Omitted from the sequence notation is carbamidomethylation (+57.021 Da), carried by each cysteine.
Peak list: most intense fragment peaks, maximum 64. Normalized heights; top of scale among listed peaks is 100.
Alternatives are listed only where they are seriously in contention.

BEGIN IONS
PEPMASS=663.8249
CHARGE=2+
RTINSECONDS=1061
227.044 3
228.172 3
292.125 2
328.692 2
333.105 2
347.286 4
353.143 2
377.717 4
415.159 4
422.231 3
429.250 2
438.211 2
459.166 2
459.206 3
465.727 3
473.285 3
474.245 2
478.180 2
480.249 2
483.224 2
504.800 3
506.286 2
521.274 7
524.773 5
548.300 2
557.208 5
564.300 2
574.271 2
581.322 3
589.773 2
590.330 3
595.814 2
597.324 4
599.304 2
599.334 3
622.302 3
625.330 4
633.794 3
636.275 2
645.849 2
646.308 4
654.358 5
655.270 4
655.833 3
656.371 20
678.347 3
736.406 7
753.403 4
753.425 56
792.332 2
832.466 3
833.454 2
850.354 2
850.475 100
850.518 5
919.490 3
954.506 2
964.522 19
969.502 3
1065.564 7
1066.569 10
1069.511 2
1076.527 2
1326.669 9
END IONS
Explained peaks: y6+ at 656.371 | y6++ at 328.692 | y7+ at 753.425 | y8+ at 850.475 | y9+ at 964.522 | y10+ at 1065.564 | y7-NH3+ at 736.406 | y8-H2O+ at 832.466 | y8-NH3+ at 833.454 | y9-NH3++ at 474.245 | y10-NH3++ at 524.773 | b4-H2O+ at 459.166 | b5-NH3+ at 557.208 | y10+ 13C at 1066.569
Possible sequences:
1) TCTNPPPSTVPR (prob. 90%)
Formula: C55H91N17O19S
Precursor error: -3.4 ppm
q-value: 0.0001
Precursor neutral mass: 1325.635 Da
Order not fixed by the main ion series: T1-C2, P7-R12

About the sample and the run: Peptides were produced with trypsin as the protease. Source instrument: timsTOF Pro.